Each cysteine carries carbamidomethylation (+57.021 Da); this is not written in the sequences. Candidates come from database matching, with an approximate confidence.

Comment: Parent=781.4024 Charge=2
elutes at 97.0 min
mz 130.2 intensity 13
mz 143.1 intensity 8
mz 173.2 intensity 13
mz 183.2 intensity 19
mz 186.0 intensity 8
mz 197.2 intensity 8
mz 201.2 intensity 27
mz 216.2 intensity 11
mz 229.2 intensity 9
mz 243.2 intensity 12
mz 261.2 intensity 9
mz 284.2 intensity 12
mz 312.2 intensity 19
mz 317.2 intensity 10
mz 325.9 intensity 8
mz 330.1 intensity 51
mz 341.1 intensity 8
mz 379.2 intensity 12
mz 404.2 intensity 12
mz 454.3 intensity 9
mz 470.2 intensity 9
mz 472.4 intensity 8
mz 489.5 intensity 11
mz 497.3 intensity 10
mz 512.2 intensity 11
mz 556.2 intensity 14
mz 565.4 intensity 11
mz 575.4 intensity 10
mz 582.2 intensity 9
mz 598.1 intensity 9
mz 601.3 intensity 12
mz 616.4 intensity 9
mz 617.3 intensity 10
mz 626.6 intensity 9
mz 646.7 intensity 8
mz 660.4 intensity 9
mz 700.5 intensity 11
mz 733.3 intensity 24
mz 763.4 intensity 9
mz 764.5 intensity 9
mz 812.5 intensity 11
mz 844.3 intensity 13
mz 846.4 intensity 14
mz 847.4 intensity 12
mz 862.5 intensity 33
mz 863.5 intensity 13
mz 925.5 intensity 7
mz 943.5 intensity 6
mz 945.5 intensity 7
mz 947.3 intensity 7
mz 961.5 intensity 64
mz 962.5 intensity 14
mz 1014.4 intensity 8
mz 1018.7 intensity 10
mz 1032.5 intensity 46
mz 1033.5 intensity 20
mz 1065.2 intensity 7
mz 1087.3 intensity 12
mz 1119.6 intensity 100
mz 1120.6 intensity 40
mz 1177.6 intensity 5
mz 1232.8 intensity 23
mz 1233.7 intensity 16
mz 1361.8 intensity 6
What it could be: {"EAELSAVESELSGLK": "99%"}
Modifications: none | Error: +1.3 ppm | Matched intensity: 62% | Backbone bonds with an ion: 9 of 14 | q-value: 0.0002 | Protein: Structural maintenance of chromosomes protein (smc2, B8A5K9) | Location: 692-706 | Precursor neutral mass: 1560.790 Da | Order taken from the database: E1-A2, S9-L11, G13-K15
Interpreted peaks:
mz,ion
130.2,y1-NH3
173.2,a2
183.2,b2-H2O
243.2,y2-NH3
312.2,b3-H2O
317.2,y3
330.1,b3
404.2,y4
472.4,y9-H2O++
512.2,b5-H2O
601.3,b6
700.5,b7
733.3,y7
862.5,y8
863.5,y8 isotope
943.5,y9-H2O
961.5,y9
962.5,y9 isotope
1014.4,y10-H2O
1032.5,y10
1033.5,y10 isotope
1119.6,y11
1120.6,y11 isotope
1232.8,y12
1233.7,y12 isotope
1361.8,y13

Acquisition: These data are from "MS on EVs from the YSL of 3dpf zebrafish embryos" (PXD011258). Species of origin: Danio rerio. The study characterises extracellular vesicles (exosomes) in zebrafish using CD63-pHluorin as a marker. EVs from cultured zebrafish fibroblasts were profiled first. Then EVs from dissociated 3 dpf embryos expressing CD63-pHluorin in the yolk syncytial layer were enriched by GFP-trap and compared with a background pull-down from non-expressing control embryos. Sample conditions: material: extracellular vesicles. Proteins were proteolysed with trypsin. The instrument in this experiment was LTQ Orbitrap; ions were fragmented by HCD. Expect fragment mass errors of up to 0.5 m/z.